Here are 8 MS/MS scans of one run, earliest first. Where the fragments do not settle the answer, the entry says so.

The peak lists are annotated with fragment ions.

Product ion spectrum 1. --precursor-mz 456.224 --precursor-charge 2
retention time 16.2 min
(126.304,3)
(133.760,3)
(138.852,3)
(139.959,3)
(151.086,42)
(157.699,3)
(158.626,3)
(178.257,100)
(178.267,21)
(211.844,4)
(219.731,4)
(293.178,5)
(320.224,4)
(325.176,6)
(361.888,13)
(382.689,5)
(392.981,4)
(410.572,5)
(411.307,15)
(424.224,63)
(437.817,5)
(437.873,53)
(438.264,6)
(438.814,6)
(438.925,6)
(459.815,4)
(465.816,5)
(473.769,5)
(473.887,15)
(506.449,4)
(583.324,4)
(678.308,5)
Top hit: no peptide assigned

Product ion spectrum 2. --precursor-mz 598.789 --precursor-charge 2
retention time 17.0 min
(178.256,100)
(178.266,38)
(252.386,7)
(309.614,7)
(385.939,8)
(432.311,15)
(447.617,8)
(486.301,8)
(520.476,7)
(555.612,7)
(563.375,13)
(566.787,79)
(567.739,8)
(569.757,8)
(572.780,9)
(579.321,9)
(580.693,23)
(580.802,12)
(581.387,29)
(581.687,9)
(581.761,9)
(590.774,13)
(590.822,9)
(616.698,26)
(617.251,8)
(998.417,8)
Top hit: no reliable match

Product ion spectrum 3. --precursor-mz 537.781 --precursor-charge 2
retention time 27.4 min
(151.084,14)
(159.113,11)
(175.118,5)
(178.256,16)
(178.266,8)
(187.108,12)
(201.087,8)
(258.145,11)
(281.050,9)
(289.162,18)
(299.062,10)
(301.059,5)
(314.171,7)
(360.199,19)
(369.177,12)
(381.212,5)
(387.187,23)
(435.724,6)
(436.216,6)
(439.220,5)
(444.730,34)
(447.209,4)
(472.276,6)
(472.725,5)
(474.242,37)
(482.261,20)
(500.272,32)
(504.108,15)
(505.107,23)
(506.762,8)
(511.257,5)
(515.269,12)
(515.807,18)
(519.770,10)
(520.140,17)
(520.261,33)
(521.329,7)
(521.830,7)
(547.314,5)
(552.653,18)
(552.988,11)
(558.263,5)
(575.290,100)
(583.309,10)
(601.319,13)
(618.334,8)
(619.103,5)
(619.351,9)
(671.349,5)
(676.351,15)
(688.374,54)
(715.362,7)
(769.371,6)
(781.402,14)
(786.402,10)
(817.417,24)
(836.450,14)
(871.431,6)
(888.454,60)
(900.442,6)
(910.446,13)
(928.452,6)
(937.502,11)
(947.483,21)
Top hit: no peptide assigned

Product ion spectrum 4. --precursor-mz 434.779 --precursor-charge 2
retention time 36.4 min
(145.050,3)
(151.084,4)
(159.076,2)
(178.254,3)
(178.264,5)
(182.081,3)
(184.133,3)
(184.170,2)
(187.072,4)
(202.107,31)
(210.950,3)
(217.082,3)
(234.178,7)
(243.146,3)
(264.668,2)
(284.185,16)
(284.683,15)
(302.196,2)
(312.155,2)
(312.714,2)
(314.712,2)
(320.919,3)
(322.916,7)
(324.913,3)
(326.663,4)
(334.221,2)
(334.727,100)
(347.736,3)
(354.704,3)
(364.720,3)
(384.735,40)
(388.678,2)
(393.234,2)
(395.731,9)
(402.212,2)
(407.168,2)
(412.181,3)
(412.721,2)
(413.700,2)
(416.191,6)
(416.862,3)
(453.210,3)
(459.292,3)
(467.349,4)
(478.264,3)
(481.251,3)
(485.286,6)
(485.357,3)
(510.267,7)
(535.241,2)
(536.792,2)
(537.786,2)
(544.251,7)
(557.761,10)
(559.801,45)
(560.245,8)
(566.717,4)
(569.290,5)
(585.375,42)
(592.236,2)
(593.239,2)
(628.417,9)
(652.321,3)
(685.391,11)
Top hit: no peptide assigned

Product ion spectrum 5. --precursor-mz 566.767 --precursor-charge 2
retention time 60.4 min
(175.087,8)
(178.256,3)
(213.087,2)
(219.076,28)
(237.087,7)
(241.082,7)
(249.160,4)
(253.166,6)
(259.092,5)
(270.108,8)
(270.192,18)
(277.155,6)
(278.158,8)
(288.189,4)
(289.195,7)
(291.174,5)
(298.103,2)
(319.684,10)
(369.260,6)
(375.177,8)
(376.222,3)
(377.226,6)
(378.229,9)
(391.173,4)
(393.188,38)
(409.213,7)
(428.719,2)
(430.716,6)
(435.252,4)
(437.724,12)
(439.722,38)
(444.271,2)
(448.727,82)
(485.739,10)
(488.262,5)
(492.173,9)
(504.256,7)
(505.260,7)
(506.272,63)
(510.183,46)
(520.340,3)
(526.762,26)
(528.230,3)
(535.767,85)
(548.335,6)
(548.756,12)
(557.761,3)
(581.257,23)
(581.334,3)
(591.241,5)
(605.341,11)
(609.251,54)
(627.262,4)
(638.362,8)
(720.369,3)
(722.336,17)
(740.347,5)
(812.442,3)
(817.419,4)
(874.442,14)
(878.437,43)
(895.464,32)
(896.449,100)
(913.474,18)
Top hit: no confident match

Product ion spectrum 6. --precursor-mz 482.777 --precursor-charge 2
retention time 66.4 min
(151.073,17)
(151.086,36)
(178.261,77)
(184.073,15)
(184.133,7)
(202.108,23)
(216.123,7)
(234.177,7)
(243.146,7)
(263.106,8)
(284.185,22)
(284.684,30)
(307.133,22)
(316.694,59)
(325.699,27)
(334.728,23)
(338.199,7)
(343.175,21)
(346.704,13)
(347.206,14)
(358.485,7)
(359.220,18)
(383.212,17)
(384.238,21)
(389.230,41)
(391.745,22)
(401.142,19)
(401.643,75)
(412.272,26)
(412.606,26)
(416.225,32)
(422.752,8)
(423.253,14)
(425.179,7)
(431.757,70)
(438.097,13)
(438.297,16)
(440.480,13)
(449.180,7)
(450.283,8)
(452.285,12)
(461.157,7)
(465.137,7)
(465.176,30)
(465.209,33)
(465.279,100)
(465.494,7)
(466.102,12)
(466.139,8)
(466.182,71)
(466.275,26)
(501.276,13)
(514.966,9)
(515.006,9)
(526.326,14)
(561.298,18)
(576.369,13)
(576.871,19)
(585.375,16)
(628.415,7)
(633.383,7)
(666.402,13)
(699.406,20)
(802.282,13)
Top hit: not identified

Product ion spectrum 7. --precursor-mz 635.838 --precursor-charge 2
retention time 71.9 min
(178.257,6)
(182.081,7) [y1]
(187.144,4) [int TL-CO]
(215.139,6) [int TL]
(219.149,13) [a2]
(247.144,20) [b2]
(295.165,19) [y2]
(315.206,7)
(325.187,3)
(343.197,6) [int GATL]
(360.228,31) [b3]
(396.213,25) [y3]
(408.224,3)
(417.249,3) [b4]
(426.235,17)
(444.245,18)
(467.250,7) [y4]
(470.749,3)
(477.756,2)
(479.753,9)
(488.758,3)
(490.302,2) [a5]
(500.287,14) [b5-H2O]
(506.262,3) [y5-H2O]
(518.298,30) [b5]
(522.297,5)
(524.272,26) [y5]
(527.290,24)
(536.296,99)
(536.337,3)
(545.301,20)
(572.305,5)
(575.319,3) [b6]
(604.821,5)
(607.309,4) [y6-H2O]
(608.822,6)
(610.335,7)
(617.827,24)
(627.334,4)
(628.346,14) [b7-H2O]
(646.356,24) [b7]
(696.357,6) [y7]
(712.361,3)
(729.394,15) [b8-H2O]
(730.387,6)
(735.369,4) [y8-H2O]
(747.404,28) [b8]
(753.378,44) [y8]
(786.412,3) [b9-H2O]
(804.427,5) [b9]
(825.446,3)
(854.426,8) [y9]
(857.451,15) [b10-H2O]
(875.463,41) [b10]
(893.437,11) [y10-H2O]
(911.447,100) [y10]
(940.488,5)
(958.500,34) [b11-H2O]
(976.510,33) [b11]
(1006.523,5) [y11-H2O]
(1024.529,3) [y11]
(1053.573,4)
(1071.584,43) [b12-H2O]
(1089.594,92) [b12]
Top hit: VFIGTGATGATLY
Match confidence: secure
Modifications: none; Theoretical neutral mass: 1269.6605 Da

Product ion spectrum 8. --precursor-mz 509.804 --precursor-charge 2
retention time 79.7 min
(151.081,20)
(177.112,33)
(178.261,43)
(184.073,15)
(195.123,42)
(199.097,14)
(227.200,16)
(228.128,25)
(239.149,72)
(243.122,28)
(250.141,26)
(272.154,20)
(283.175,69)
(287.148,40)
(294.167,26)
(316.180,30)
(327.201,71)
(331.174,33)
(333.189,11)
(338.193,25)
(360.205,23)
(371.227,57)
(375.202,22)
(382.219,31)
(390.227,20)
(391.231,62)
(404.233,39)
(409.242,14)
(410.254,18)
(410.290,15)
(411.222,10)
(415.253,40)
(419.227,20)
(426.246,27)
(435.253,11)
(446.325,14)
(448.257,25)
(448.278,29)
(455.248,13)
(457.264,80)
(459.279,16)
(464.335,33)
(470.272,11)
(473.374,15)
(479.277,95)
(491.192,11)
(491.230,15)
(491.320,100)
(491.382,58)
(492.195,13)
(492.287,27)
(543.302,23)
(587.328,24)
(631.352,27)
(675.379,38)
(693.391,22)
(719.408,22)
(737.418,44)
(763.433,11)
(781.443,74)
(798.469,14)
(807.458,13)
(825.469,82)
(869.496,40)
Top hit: unknown

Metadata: Origin (species): Homo sapiens. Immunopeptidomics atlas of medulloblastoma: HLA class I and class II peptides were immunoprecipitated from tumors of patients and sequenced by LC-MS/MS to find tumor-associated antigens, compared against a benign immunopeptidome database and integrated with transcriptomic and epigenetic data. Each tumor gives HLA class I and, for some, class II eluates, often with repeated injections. Sample conditions: material: brain tumor tissue; clinical group: medulloblastoma; extract: HLA class I immunoprecipitation (W6/32). Keep in mind that nobody digested this sample with a protease before measuring it. Instrument: Orbitrap Fusion Lumos (fragmentation by CID).